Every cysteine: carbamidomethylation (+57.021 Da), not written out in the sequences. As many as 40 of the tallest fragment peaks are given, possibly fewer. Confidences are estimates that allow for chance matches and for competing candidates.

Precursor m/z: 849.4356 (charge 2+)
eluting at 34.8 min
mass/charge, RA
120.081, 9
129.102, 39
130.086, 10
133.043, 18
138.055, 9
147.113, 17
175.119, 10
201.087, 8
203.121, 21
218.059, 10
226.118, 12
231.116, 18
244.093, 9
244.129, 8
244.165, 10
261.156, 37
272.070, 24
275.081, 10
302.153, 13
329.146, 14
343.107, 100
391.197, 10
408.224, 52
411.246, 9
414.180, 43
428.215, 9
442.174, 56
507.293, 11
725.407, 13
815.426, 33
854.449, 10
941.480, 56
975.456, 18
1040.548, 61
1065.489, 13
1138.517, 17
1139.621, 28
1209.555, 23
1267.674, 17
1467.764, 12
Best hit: MVAEQVVSEQSVHVR
Certainty: near certain
Modifications: none
Molecular formula: C71H120N22O24S
Mass error: -0.0 ppm
Matched intensity: 32%
Backbone bonds with an ion: 10 of 14
Neutral mass: 1696.857 Da
Peak assignments:
y9	1040.548
y8	941.480
y10	1139.621
a2	203.121
b2	231.116
y11	1267.674
int AEQ	329.146
b3	302.153
y6	725.407
y13	1467.764
y1	175.119
y7	854.449
y3	411.246
int VAEQ	428.215

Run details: This sample is of Ovis aries origin. Conditions of this sample: strain: hair sheep. Proteins were cut into peptides with trypsin. Acquisition was done on Q Exactive Plus.